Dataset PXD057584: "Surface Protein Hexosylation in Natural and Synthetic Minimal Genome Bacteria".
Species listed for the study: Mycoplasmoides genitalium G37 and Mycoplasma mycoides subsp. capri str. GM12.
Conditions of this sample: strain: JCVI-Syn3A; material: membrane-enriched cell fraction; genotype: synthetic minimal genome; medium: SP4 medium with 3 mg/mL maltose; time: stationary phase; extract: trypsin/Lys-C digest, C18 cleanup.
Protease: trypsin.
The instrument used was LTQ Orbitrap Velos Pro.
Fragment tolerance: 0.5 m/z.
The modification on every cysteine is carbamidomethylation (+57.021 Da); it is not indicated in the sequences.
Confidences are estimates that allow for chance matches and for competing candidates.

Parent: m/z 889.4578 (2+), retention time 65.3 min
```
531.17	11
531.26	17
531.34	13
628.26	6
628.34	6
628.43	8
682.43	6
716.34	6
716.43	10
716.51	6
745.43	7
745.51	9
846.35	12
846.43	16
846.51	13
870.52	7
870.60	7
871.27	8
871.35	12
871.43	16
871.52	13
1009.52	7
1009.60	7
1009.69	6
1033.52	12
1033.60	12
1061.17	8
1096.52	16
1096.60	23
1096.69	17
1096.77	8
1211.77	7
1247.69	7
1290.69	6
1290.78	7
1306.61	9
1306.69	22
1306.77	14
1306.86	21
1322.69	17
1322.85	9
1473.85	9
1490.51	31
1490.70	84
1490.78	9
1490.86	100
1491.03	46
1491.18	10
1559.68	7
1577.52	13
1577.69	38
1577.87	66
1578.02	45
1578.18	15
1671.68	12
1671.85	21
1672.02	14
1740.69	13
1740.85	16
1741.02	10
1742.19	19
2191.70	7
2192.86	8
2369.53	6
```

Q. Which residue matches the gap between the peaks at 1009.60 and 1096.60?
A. The match is serine (S): gap 87.00, residue mass 87.03.

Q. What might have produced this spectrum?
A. SLSPSPISYTTINNQR - 0.99

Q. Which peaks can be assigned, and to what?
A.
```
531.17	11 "n/a"
531.26	17 "y4"
531.34	13 "n/a"
628.26	6 "n/a"
628.34	6 "n/a"
628.43	8 "n/a"
682.43	6 "b7"
716.34	6 "n/a"
716.43	10 "n/a"
716.51	6 "n/a"
745.43	7 "n/a"
745.51	9 "y6"
846.35	12 "n/a"
846.43	16 "y7"
846.51	13 "n/a"
870.52	7 "n/a"
870.60	7 "n/a"
871.27	8 "n/a"
871.35	12 "n/a"
871.43	16 "n/a"
871.52	13 "n/a"
1009.52	7 "n/a"
1009.60	7 "y8"
1009.69	6 "n/a"
1033.52	12 "b10"
1033.60	12 "n/a"
1061.17	8 "n/a"
1096.52	16 "n/a"
1096.60	23 "y9"
1096.69	17 "n/a"
1096.77	8 "n/a"
1211.77	7 "n/a"
1247.69	7 "b12"
1290.69	6 "n/a"
1290.78	7 "n/a"
1306.61	9 "n/a"
1306.69	22 "y11"
1306.77	14 "n/a"
1306.86	21 "n/a"
1322.69	17 "n/a"
1322.85	9 "n/a"
1473.85	9 "y13-17"
1490.51	31 "n/a"
1490.70	84 "n/a"
1490.78	9 "n/a"
1490.86	100 "y13"
1491.03	46 "n/a"
1491.18	10 "n/a"
1559.68	7 "y14-18"
1577.52	13 "n/a"
1577.69	38 "n/a"
1577.87	66 "y14"
1578.02	45 "n/a"
1578.18	15 "n/a"
1671.68	12 "n/a"
1671.85	21 "n/a"
1672.02	14 "n/a"
1740.69	13 "n/a"
1740.85	16 "n/a"
1741.02	10 "n/a"
1742.19	19 "n/a"
2191.70	7 "n/a"
2192.86	8 "n/a"
2369.53	6 "n/a"
```